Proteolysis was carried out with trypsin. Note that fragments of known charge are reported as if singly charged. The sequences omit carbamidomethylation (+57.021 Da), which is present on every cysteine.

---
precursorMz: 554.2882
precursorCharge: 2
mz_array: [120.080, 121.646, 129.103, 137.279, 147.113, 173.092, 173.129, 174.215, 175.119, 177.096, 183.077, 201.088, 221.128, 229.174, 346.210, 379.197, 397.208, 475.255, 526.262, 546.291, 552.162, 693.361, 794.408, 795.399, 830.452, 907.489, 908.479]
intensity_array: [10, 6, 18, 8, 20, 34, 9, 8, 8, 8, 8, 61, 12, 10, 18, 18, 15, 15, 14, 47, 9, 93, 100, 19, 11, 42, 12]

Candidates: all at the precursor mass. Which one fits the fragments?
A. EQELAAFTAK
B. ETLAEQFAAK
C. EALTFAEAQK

C, EALTFAEAQK.

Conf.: very strong
Marked peaks: 120.080 = Imm-F; 129.103 = y1-H2O; 147.113 = y1; 173.092 = a2; 183.077 = b2-H2O; 201.088 = b2; 346.210 = y3; 397.208 = b4-H2O; 475.255 = y4; 546.291 = y5; 693.361 = y6; 794.408 = y7; 907.489 = y8